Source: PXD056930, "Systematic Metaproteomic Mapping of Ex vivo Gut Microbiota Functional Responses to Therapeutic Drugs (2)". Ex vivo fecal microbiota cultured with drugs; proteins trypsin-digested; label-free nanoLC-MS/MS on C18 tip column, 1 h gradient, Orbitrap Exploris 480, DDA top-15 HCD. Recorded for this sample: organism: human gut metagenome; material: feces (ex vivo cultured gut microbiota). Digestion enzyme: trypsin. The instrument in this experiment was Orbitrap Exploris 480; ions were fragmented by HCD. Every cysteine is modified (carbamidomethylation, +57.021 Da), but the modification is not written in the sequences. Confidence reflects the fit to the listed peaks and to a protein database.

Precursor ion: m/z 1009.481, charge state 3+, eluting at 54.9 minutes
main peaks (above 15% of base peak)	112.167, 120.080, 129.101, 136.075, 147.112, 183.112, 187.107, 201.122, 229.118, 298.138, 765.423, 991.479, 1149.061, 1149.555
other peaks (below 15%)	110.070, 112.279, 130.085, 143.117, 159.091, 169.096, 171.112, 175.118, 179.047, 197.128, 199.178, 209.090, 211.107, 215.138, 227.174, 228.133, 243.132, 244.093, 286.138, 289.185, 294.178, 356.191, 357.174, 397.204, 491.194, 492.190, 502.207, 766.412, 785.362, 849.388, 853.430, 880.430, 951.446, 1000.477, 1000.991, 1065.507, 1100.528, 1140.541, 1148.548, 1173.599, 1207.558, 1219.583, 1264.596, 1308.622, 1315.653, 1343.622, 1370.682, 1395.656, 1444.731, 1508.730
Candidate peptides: {"EVLGTDDPAEVQTYLSDWDKFNDVAAK": 0.90}
PTMs: none; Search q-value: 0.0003; Neutral mass: 3025.421 Da
Labelled peaks: 147.112 y1; 289.185 y3; 1308.622 y11; 1395.656 y12; 1508.730 y13; 1000.477 y17^2+; 1100.528 y19^2+; 1149.061 y20^2+; 229.118 b2; 129.101 y1-H2O; 130.085 y1-NH3; 991.479 y17-H2O^2+; 1140.541 y20-NH3^2+; 211.107 b2-H2O; 201.122 a2; 286.138 int(DVA); 298.138 int(PAE); 357.174 int(EVQ); 397.204 int(PAEV); 120.080 imm F; 136.075 imm Y; 159.091 imm W; 1149.555 y20^2+ iso1